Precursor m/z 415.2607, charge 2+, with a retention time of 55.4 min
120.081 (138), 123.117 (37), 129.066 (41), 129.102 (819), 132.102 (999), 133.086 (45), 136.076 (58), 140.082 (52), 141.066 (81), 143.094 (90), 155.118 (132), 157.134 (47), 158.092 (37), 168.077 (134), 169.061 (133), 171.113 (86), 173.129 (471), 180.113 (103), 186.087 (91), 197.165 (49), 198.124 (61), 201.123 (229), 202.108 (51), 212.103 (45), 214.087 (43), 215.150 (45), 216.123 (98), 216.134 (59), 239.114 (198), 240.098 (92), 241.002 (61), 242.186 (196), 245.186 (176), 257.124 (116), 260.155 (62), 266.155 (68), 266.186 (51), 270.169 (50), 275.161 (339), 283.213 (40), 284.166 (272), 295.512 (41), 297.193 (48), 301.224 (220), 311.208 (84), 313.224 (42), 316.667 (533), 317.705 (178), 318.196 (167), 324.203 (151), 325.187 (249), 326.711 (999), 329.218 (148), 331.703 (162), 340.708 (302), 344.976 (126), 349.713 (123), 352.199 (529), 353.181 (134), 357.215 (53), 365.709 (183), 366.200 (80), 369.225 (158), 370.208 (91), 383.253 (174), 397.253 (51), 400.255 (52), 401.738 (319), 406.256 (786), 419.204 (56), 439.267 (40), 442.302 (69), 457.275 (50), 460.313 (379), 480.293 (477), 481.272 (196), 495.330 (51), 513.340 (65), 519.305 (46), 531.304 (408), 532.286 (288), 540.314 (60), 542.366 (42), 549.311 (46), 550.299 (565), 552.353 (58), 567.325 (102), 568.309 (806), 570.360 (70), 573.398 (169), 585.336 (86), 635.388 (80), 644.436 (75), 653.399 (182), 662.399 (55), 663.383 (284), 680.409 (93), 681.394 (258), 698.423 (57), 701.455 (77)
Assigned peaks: 132.102 y1+; 245.186 y2+; 460.313 y4+; 573.398 y5+; 644.436 y6+; 701.455 y7+; 186.087 b2+; 257.124 b3+; 370.208 b4+; 585.336 b6+; 698.423 b7+; 349.713 b7++; 442.302 y4-H2O+; 168.077 b2-H2O+; 169.061 b2-NH3+; 239.114 b3-H2O+; 240.098 b3-NH3+; 352.199 b4-H2O+; 353.181 b4-NH3+; 480.293 b5-H2O+; 481.272 b5-NH3+; 567.325 b6-H2O+; 568.309 b6-NH3+; 284.166 b6-H2O++; 680.409 b7-H2O+; 681.394 b7-NH3+; 340.708 b7-H2O++; 158.092 a2+; 406.256 precursor-H2O++; 129.066 internal-GA; 173.129 internal-SI-CO; 198.124 internal-KS-H2O; 201.123 internal-SI; 216.134 internal-KS; 242.186 internal-LK; 311.208 internal-LKS-H2O; 313.224 internal-ALK; 329.218 internal-LKS; 400.255 internal-ALKS
Assignment: QGALKSIL
Confidence: near certain
Modifications: none; Molecular formula: C37H68N10O11; Mass error: -0.1 ppm; Share of listed intensity explained: 48%; Bond coverage: 6 of 7; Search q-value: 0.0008; Source protein: Tyrosine aminotransferase (TAT, P17735); Protein's organism: Homo sapiens

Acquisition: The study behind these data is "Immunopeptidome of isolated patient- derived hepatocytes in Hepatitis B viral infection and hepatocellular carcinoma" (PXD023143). In terms of species, the sample is from Homo sapiens. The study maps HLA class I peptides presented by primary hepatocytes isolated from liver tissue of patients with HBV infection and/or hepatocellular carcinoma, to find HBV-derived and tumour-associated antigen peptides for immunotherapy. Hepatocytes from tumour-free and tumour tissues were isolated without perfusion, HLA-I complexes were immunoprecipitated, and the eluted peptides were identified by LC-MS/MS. Peptides analyzed as is, no protease digest. Fragmentation was carried out by HCD, with Orbitrap Fusion Lumos as the instrument.